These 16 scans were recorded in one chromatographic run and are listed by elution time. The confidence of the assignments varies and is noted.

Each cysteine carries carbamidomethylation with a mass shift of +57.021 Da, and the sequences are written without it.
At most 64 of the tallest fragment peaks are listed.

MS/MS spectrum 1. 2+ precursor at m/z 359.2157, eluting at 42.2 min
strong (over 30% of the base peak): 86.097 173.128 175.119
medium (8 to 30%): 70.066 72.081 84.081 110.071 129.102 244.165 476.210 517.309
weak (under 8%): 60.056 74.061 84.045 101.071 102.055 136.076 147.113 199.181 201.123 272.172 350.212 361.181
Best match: unidentified

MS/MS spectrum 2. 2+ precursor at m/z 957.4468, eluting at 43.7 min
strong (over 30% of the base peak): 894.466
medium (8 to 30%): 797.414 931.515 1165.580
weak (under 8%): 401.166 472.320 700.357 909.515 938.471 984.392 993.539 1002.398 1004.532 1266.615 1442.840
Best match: unidentified

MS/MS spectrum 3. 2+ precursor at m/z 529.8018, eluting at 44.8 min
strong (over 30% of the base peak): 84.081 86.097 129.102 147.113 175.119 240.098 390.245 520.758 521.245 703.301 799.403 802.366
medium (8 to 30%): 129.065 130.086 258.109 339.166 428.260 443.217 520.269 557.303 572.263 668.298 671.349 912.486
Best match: RSAIENQLK
Estimated confidence: 0.95
Elemental formula: C44H79N15O15
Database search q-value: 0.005
Explained peaks: {"86.097": "Imm-L/I", "147.113": "y1", "799.403": "b7", "129.102": "y1-H2O", "84.081": "Imm-K-NH3", "557.303": "b5", "130.086": "y1-NH3", "428.260": "b4", "912.486": "b8", "671.349": "b6"}
Probably co-isolated: EQVMEHMR/2 at m/z 530.24, with y1 175.119, b2 258.109, y3 443.217, y4 572.263, y5 703.301, y6 802.366

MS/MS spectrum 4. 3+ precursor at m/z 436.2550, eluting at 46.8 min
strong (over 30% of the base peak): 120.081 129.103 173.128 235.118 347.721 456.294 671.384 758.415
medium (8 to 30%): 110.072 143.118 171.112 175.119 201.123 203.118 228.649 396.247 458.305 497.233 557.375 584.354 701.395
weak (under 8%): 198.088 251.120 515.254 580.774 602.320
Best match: unknown

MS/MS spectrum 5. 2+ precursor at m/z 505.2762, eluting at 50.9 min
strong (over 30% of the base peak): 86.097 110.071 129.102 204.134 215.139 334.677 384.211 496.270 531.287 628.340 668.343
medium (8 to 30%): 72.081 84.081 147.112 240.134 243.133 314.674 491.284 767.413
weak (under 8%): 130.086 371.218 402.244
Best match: EIVHELNR
Estimated confidence: 0.75
Explained peaks: {"86.097": "Imm-L/I", "334.677": "y5^2", "496.270": "parent-H2O^2", "110.071": "Imm-H", "215.139": "a2", "384.211": "y6^2", "531.287": "y4", "668.343": "y5", "240.134": "b4^2", "243.133": "b2", "72.081": "Imm-V", "767.413": "y6", "402.244": "y3"}

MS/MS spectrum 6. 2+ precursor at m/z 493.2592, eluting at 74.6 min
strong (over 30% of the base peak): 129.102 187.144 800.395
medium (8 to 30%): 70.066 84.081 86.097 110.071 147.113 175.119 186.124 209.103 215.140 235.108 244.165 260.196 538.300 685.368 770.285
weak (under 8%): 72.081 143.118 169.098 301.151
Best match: GKDFSIYR
Estimated confidence: 0.90
Elemental formula: C45H68N12O13
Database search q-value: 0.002
Explained peaks: {"800.395": "y6", "86.097": "Imm-L/I", "685.368": "y5", "186.124": "b2", "84.081": "Imm-K-NH3", "538.300": "y4", "175.119": "y1", "301.151": "b3", "169.098": "b2-NH3"}

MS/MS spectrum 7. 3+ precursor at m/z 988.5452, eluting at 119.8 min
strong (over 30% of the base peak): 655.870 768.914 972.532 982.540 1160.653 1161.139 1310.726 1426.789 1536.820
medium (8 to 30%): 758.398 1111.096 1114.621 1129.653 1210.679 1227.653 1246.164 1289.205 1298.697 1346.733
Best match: no confident match

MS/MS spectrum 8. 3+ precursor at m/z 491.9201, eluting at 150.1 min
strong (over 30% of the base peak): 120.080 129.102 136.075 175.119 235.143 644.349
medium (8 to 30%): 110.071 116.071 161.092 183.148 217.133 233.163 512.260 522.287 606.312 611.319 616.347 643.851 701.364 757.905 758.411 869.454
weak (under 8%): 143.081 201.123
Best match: no peptide assigned

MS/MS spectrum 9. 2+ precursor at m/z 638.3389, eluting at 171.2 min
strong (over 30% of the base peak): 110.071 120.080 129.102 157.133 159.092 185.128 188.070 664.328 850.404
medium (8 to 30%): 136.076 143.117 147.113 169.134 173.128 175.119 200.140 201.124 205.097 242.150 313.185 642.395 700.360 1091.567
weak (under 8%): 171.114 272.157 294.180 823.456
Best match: ALAGLWPYAEGK
Estimated confidence: 0.90
Elemental formula: C61H90N14O16
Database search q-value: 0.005
Explained peaks: {"129.102": "y1-H2O", "157.133": "a2", "664.328": "y6", "185.128": "b2", "159.092": "Imm-W", "850.404": "y7", "136.076": "Imm-Y", "242.150": "internal LAG", "147.113": "y1", "143.117": "internal GL-CO", "313.185": "b4", "1091.567": "y10", "171.114": "internal GL"}

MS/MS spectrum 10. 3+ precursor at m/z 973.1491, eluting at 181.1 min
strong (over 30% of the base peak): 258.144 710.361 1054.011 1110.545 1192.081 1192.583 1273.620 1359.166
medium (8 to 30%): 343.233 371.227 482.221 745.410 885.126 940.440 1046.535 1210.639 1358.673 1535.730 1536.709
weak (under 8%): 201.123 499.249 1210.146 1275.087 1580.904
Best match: SLGLYYINLSEKPEDKNNQPGFFSR picked at isotope +1
Estimated confidence: 0.50
Also possible: SLGLYYINLSEKPDDKQNQPGFFSR picked at isotope +1 [0.40]
The fragments do not clearly separate these candidates.
Explained peaks for the leading candidate: {"1192.583": "y20^2+i", "258.144": "b3", "1273.620": "y21^2", "1192.081": "y20^2", "1054.011": "y18^2", "710.361": "y6", "1110.545": "y19^2", "1359.166": "y23^2+i", "1535.730": "y13", "1358.673": "y23^2", "343.233": "a4", "940.440": "y16^2", "371.227": "b4", "201.123": "b2"}

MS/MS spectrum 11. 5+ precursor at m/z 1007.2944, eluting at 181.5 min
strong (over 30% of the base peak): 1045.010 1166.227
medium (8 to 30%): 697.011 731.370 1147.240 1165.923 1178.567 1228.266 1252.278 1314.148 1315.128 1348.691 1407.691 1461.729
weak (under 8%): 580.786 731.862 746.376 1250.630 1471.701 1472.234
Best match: no confident match

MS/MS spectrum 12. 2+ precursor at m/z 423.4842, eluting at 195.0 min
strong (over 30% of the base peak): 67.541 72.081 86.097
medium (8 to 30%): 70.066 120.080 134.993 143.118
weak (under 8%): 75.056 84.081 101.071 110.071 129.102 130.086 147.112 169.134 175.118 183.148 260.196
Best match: unknown

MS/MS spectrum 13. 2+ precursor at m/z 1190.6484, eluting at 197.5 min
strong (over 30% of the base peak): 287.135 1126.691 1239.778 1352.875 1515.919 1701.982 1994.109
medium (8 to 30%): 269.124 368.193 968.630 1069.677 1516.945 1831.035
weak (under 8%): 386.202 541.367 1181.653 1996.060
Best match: not identified
Some peaks fit a peptide that may have been co-isolated: ANTVYEGEYLLGTSIARPLIAK/2 at m/z 1190.15, with b3 287.135, b4 386.202, y5 541.367, y9 968.630, y10 1069.677, y11 1126.691, y12 1239.778, y14 1515.919, y16 1701.982, y17 1831.035

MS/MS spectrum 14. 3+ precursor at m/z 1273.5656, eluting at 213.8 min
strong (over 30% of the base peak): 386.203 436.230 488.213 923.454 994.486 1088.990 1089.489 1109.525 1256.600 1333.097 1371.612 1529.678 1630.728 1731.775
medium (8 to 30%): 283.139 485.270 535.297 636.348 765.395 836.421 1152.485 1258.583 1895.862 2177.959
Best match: no confident match

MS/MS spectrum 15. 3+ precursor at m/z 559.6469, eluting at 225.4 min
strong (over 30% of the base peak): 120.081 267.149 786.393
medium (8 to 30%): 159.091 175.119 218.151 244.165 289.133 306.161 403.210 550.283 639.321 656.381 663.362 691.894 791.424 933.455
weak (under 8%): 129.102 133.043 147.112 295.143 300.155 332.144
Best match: FFAPDIEKAVDLLAK
Estimated confidence: 0.80
Explained peaks: {"120.081": "Imm-F", "267.149": "a2", "656.381": "y12^2", "691.894": "y13^2", "218.151": "y2", "129.102": "y1-H2O", "147.112": "y1", "295.143": "b2"}

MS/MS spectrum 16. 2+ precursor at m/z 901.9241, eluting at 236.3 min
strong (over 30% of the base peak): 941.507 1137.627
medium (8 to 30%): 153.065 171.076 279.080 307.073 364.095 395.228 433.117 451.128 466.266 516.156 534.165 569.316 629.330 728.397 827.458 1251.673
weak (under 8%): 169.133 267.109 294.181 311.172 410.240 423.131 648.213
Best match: no reliable match

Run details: In terms of species, the sample is from Pseudomonas putida KT2440. The sample: strain: PaW85 (KT2440 isogenic); material: whole cells; genotype: wild type; medium: M9 glucose + casamino acids; time: mid-log phase. Protein cleavage by trypsin. Mass spectrometer used: LTQ Orbitrap XL.